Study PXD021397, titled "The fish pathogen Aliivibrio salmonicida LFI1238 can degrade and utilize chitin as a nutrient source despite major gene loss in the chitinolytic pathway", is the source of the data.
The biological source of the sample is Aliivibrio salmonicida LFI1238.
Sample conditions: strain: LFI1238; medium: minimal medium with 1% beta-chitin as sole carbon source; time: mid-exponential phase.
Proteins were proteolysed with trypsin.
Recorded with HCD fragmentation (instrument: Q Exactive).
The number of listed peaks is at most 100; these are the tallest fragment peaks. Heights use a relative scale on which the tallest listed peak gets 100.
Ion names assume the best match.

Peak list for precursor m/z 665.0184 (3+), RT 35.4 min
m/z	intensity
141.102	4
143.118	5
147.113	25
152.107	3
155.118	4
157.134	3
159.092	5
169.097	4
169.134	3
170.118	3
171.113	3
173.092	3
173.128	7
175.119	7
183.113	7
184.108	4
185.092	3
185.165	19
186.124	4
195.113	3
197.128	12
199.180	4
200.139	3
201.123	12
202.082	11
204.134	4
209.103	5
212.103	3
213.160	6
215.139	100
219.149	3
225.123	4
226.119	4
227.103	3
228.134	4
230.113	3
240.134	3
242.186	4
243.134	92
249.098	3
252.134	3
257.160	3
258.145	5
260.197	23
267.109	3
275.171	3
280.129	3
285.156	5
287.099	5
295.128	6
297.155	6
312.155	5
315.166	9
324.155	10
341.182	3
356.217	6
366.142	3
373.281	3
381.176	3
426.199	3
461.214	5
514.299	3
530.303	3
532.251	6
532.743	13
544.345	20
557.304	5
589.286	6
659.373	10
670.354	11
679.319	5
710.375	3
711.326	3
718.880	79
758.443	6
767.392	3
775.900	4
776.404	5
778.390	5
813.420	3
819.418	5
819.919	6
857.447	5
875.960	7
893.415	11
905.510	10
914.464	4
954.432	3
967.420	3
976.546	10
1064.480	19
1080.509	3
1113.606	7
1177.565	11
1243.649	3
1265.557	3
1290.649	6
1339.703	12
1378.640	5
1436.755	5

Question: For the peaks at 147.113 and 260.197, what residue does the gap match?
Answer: Here the gap is 113.084, a match for leucine or isoleucine (L/I) with its residue mass of 113.084.

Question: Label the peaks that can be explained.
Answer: 147.113 (y1), 260.197 (y2), 373.281 (y3), 544.345 (y5), 659.373 (y6), 758.443 (y7), 905.510 (y8), 976.546 (y9), 1113.606 (y10), 1339.703 (y12), 670.354 (y12²⁺), 1436.755 (y13), 718.880 (y13²⁺), 775.900 (y14²⁺), 819.418 (y15²⁺), 875.960 (y16²⁺), 243.134 (b2), 356.217 (b3), 242.186 (y2-H2O), 767.392 (y14-NH3²⁺), 225.123 (b2-H2O), 215.139 (a2), 173.128 (LS-CO internal), 183.113 (LS-H2O internal), 184.108 (NP-CO internal), 195.113 (PP internal), 200.139 (NI-CO internal), 201.123 (LS internal), 202.082 (SN internal), 209.103 (HA internal), 212.103 (NP internal), 227.103 (PE internal), 228.134 (NI internal), 249.098 (EH-H2O internal), 267.109 (EH internal), 285.156 (GNI internal), 287.099 (DGN internal), 297.155 (LSN-H2O internal), 315.166 (LSN internal), 324.155 (PPE internal), 461.214 (PPEH internal), 532.251 (PPEHA internal), 679.319 (PPEHAF internal), 776.404 (y14²⁺ M+1), 819.919 (y15²⁺ M+1)

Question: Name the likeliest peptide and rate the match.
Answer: LELSNPPEHAFVDGNIIK, almost certain, 99%

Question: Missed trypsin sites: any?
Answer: Count: 0.

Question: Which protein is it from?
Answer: Pyrimidine/purine nucleotide 5'-monophosphate nucleosidase (VSAL_I0695, B6EGG4), residues 74 to 91.

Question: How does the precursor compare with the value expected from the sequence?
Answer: Referenced to the computed m/z of 665.0178, the error is +0.9 ppm.